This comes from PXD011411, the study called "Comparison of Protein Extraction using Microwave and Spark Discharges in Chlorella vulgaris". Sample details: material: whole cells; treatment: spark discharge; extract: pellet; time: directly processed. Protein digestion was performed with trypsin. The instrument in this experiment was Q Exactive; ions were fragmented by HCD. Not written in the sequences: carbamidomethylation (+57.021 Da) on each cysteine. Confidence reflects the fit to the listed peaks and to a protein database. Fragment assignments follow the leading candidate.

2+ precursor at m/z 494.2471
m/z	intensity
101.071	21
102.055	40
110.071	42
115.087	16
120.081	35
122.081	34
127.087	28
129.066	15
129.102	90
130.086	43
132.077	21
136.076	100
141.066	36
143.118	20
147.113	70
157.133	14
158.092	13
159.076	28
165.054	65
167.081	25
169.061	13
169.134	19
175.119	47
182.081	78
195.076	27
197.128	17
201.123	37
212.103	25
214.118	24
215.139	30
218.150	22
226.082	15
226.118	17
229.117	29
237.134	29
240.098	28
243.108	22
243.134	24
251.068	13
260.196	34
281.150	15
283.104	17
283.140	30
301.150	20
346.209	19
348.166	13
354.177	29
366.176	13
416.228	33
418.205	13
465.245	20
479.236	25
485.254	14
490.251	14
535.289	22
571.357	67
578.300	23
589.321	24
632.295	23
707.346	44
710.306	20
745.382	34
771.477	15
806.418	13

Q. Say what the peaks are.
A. y1 +Y = 182.081, y2 +V = 281.150, y6 = 745.382, b2 +NQ = 243.108, b4 +VH = 479.236, b5 +V = 578.300, b6 +E = 707.346, b6 2+ = 354.177, b7 +V = 806.418, b2-NH3 = 226.082, internal HVE-H2O = 348.166, internal HVE = 366.176, internal VHVE = 465.245, Q immonium = 101.071, E immonium = 102.055, H immonium = 110.071, Y immonium = 136.076

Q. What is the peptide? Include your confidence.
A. NQVHVEVY 0.99

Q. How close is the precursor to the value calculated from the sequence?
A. Using the theoretical m/z of 494.2483, one obtains an error of -2.5 ppm.